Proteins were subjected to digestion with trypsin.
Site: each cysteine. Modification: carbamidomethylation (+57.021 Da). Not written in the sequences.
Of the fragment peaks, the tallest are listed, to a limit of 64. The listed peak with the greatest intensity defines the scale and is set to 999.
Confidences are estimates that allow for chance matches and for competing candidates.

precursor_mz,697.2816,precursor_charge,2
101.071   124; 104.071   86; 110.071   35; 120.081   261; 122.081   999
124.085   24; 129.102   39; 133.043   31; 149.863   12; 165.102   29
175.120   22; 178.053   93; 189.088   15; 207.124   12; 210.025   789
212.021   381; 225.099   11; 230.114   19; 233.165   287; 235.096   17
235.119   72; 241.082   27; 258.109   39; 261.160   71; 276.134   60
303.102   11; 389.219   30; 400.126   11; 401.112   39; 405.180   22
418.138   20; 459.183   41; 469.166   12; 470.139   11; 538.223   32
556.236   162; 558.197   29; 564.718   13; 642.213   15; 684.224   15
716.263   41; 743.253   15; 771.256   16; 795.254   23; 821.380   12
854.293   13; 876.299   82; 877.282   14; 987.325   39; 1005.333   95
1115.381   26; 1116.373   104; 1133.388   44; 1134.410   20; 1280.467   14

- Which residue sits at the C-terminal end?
  That is aspartate (D).

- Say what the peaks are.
  y_2 (235.10); y_4 (459.18); y_5 (556.24); y_6 (716.26); y_7 (876.30); y_8 (1005.33); y_9 (1133.39); y_10 (1280.47); b_2 (261.16); b_3 (389.22); y_5-18 (538.22); y_8-18 (987.33); y_9-18 (1115.38); y_9-17 (1116.37); y_9-18(2+) (558.20); a_2 (233.17); internal QEC-18 (400.13); internal FQE (405.18); internal QEC (418.14); imm(Q) (101.07); imm(H) (110.07); imm(F) (120.08); imm(C(cam)) (133.04)

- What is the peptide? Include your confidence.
  LFQECCPHSTD
Posterior probability: 0.99

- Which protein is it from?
  Heterogeneous nuclear ribonucleoprotein K (HNRNPK, P61978), residues 180 to 190.

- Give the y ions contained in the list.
  y2, y4, y5, y6, y7, y8, y9 and y10.

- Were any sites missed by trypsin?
  Missed sites: 0.